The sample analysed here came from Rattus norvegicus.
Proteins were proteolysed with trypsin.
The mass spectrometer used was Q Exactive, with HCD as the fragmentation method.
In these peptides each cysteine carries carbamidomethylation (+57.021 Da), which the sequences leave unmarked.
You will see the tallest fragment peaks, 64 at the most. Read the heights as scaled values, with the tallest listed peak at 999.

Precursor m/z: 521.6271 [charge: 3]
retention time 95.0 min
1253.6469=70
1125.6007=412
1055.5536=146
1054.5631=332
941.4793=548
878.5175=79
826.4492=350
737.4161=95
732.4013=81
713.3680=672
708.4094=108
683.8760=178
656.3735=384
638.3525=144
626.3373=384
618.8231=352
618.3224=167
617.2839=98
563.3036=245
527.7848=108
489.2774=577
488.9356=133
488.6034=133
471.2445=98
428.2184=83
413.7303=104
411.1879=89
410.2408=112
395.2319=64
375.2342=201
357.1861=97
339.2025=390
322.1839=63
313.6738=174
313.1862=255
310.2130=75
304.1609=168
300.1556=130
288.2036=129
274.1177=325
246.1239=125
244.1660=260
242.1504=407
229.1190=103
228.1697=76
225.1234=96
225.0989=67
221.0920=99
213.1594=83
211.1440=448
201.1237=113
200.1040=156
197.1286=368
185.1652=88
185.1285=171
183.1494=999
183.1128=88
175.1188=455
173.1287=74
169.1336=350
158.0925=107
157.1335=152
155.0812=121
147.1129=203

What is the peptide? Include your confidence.
  VPLQALDLSHNSLR, near certain, 99%

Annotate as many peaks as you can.
175.1188 (y1+); 288.2036 (y2+); 375.2342 (y3+); 489.2774 (y4+); 626.3373 (y5+); 313.6738 (y5++); 713.3680 (y6+); 357.1861 (y6++); 826.4492 (y7+); 413.7303 (y7++); 941.4793 (y8+); 471.2445 (y8++); 1054.5631 (y9+); 527.7848 (y9++); 1125.6007 (y10+); 563.3036 (y10++); 1253.6469 (y11+); 683.8760 (y12++); 732.4013 (y13++); 488.6034 (y13+++); 197.1286 (b2+); 310.2130 (b3+); 737.4161 (b7+); 158.0925 (y1-NH3+); 618.3224 (y11-H2O++); 618.8231 (y11-NH3++); 169.1336 (a2+); 157.1335 (internal AL-CO); 173.1287 (internal LS-CO); 183.1128 (internal LS-H2O); 183.1494 (internal PL-CO); 185.1285 (internal AL); 200.1040 (internal QA); 201.1237 (internal LS); 211.1440 (internal PL); 225.0989 (internal SH); 229.1190 (internal LD); 242.1504 (internal LQ); 300.1556 (internal ALD); 313.1862 (internal LQA); 339.2025 (internal PLQ); 410.2408 (internal PLQA); 638.3525 (internal PLQALD); 488.9356 (y13+++ isotope)